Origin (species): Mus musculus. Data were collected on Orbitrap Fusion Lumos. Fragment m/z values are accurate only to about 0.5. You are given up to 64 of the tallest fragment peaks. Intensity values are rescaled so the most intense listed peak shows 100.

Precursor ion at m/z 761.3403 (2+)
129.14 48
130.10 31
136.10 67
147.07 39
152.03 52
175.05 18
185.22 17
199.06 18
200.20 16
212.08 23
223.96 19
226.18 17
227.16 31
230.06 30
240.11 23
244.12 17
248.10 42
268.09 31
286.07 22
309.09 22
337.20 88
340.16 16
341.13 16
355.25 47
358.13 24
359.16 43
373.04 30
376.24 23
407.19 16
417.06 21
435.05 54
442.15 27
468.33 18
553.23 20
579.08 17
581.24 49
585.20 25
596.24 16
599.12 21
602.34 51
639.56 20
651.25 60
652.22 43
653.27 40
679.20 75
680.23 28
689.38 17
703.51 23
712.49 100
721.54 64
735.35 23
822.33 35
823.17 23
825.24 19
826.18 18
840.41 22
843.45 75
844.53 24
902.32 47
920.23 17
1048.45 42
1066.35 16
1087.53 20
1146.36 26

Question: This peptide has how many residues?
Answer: 13 residues in total.

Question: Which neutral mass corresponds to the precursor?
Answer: With 1.00728 as the proton mass, (m/z − 1.00728) × 2 = 1520.666 Da.

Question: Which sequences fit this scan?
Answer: (-17.03)-QRS(+79.97)PFPGSPEQTK
Match confidence: firm, 99%

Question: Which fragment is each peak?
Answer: {"y1": 147.07, "y2": 248.10, "y3": 376.24, "y5": 602.34, "y6": 689.38, "y8": 843.45, "y10": 1087.53, "b2": 268.09, "b3": 435.05, "b5": 679.20, "b8": 920.23, "b10": 1146.36, "y1-H2O": 129.14, "y3-H2O": 358.13, "y5-NH3": 585.20, "b3-H3PO4": 337.20, "b3-H2O": 417.06, "b5-H3PO4": 581.24, "b7-H3PO4": 735.35, "b8-H3PO4": 822.33, "b8-H2O": 902.32, "b10-H3PO4": 1048.45, "a2": 240.11, "a3": 407.19, "a5": 651.25, "precursor-H3PO4++": 712.49, "b5 13C": 680.23, "b8-H3PO4 13C": 823.17, "y8 13C": 844.53}

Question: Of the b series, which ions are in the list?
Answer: b2, b3, b5, b8 and b10.